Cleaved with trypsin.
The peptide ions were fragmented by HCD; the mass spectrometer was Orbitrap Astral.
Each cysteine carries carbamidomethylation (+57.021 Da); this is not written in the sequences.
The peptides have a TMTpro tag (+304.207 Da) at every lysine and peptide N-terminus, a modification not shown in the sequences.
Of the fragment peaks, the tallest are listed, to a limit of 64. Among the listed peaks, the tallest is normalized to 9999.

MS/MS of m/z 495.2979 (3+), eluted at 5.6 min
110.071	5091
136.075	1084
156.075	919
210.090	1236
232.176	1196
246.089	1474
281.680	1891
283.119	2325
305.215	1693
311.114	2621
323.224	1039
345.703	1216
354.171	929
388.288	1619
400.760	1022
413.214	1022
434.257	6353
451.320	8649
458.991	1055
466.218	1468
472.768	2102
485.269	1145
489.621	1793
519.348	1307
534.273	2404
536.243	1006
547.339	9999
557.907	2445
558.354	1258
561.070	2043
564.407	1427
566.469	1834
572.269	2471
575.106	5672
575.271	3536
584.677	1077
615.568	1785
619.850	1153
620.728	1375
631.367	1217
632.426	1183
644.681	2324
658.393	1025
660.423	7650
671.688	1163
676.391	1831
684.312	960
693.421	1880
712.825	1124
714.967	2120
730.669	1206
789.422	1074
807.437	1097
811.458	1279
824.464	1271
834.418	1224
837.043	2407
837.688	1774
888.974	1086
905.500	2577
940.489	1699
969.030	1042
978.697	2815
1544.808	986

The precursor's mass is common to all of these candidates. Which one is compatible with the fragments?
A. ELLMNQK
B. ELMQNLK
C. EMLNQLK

ELLMNQK (A). Matches among the b and y ions: 7 for A, 4 for B and 3 for C.

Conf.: high
Peak identities:
547.339	b2
451.320	y1
660.423	b3
434.257	b1
905.500	b5
281.680	y2-NH3^2
693.421	y3
676.391	y3-NH3
489.621	precursor-NH3^3
305.215	tag ion
519.348	a2
824.464	y4
632.426	a3
807.437	y4-NH3